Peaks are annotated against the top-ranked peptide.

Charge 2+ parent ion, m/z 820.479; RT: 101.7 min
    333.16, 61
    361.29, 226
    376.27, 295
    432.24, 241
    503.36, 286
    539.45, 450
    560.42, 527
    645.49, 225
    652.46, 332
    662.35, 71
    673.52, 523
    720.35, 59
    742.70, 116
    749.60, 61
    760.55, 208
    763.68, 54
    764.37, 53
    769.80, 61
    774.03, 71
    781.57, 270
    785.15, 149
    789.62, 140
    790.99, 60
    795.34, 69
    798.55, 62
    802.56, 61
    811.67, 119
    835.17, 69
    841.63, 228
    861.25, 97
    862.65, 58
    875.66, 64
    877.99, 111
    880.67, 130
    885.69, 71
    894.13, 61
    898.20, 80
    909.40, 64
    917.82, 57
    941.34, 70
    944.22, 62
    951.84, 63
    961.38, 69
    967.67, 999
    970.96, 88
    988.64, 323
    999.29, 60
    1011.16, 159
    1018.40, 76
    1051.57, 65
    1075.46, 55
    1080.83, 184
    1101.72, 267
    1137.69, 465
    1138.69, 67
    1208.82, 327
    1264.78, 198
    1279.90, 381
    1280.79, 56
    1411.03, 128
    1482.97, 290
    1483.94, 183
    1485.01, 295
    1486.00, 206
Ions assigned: 361.29 = b1 | 376.27 = y1 | 432.24 = b2 | 503.36 = b3 | 539.45 = y2 | 560.42 = b4 | 645.49 = a5 | 652.46 = y3 | 673.52 = b5 | 760.55 = b6 | 763.68 = y4-H2O | 781.57 = y4 | 811.67 = parent-H2O 2+ | 841.63 = b7-H2O | 862.65 = y5-H2O | 880.67 = y5 | 967.67 = y6 | 988.64 = b8 | 1080.83 = y7 | 1101.72 = b9 | 1137.69 = y8 | 1138.69 = y8 iso1 | 1208.82 = y9 | 1264.78 = b10 | 1279.90 = y10 | 1280.79 = y10 iso1
Best match: (tmt)-MAAGISVELYK(tmt) (almost certain, 99%)
Molecular formula: C69[13C]8H128N14[15N]2O20S | Calculated mass: 1638.9421 Da | Cleavages seen: 10 of 10 | Protein: Retinoid-inducible serine carboxypeptidase (Scpep1, Q920A5)

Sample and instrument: organism=Mus musculus. Sample conditions: strain: RAW 264.7; material: macrophage cells; extract: streptavidin enrichment of probe-crosslinked proteins. The sample was digested using trypsin. The experiment used CID for fragmentation. Expect fragment mass errors of up to 0.5 m/z.